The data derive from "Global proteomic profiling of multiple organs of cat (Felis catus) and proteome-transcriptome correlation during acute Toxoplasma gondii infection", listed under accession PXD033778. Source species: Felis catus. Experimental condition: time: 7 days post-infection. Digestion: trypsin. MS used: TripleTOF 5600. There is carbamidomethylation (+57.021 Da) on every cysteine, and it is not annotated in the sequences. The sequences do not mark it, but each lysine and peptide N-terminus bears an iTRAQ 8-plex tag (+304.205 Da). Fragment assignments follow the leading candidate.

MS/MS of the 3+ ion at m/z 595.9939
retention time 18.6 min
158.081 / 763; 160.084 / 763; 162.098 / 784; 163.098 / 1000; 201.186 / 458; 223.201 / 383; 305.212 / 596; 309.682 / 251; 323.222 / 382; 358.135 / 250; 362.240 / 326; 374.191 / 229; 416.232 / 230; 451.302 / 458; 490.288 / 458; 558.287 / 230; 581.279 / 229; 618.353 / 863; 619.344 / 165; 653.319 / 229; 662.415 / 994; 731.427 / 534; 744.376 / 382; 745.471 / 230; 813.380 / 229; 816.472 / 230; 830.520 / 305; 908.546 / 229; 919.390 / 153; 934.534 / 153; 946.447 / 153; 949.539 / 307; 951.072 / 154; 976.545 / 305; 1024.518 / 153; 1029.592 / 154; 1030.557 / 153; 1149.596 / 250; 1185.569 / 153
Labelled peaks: 662.415 is y3 | 362.240 is b1 | 490.288 is b2 | 618.353 is b3 | 731.427 is b4 | 305.212 is cleaved tag
Best hit: GQQLVM(+15.99)M(+15.99)PNK
Probability: 0.98
Molecular formula: C62[13C]14H132N20[15N]2O22S2
Monoisotopic mass: 1784.9738 Da
Precursor mass error: -7.8 ppm
Explained intensity: 26%
Cleavages seen: 5 of 9
Measured neutral mass: 1784.960 Da